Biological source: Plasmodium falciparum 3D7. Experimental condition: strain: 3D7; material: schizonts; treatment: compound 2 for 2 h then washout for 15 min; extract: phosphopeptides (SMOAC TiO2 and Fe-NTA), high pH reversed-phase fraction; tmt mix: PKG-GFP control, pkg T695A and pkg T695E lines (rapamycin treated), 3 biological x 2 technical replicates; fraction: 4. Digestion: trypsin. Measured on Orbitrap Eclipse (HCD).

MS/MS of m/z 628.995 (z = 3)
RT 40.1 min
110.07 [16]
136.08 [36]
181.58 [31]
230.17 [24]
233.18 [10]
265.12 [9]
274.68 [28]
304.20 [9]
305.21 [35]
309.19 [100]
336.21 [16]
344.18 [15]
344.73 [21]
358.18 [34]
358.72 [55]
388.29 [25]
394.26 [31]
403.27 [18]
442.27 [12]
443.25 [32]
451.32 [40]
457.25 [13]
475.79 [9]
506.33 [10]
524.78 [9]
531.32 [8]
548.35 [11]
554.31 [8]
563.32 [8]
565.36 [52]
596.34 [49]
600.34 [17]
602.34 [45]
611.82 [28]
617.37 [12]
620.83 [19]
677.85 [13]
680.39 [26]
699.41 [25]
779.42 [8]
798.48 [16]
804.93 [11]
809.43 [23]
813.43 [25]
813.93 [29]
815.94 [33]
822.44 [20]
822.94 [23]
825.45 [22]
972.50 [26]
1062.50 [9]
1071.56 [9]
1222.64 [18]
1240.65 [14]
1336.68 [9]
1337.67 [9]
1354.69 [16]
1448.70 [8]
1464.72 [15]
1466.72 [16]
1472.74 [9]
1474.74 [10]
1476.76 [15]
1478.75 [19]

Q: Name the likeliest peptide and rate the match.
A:
#1 (+304.21)-SRS(+79.97)VVYEDNK(+304.21) [very strong, 99%]

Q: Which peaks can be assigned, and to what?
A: 136.08 = immonium Y | 274.68 = b2²⁺ | 305.21 = cleaved tag | 309.19 = b3-H3PO4²⁺ | 358.18 = b3²⁺ | 358.72 = b4-H3PO4²⁺ | 451.32 = y1 | 457.25 = b5²⁺ | 531.32 = b2-NH3 | 548.35 = b2 | 554.31 = b7-H3PO4²⁺ | 565.36 = y2 | 596.34 = prec-H3PO4³⁺ | 611.82 = b8-H3PO4²⁺ | 617.37 = b3-H3PO4 | 680.39 = y3 | 809.43 = y4 | 972.50 = y5 | 1071.56 = y6 | 1222.64 = b8-H3PO4 | 1336.68 = b9-H3PO4

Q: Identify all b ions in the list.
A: b2, b3 and b5.

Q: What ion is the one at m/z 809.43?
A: What appears at m/z 809.43 is y4, namely the last 4 residues (EDNK), charge 1+.